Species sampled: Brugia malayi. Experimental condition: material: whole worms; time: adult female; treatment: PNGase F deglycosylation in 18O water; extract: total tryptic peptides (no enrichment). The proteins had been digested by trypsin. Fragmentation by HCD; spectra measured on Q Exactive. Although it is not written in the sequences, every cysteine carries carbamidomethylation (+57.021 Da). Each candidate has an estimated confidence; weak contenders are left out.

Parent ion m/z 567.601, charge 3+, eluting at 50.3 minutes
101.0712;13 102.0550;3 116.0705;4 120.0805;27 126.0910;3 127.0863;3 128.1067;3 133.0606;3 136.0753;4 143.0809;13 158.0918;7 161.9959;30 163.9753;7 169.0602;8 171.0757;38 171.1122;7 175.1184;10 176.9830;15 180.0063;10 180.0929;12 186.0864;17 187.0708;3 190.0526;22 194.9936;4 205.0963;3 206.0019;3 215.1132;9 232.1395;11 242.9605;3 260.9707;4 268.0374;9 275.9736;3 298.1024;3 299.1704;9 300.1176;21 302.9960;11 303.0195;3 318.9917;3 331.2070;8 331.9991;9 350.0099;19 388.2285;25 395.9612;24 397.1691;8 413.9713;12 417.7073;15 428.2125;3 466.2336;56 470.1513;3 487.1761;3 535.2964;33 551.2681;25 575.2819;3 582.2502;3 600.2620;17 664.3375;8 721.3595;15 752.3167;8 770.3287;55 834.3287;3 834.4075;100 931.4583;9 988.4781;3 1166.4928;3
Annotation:
  175.1184 y1 +R
  232.1395 y2 +G
  331.2070 y3 +V
  388.2285 y4 +G
  535.2964 y5 +F
  664.3375 y6 +E
  721.3595 y7 +G
  834.4075 y8 +P(+15.99)
  417.7073 y8 2+
  931.4583 y9 +P
  466.2336 y9 2+
  988.4781 y10 +G
  551.2681 y11 2+ +P(+15.99)
  171.1122 b2 +IG
  299.1704 b3 +Q
  428.2125 b4 +E
  600.2620 b6 +GD
  770.3287 b8 +P(+15.99)G
  1166.4928 b12
  158.0918 y1-NH3
  215.1132 y2-NH3
  582.2502 b6-H2O
  752.3167 b8-H2O
  143.0809 internal P(+15.99)G-CO
  169.0602 internal EG-H2O
  171.0757 internal P(+15.99)G
  186.0864 internal GQ
  187.0708 internal EG
  205.0963 internal FG
  300.1176 internal P(+15.99)GE
  397.1691 internal PP(+15.99)GE
  101.0712 imm(Q)
  102.0550 imm(E)
  120.0805 imm(F)
Best hit: IGQEGDP(+15.99)GPP(+15.99)GEFGVGR
Posterior probability: 0.90
Modifications: oxidation on P7 and oxidation on P10
Backbone bonds with an ion: 14 of 16
Organism: Brugia malayi
Neutral mass: 1699.781 Da
Stretches of unproven order: I1-G2, G5-D6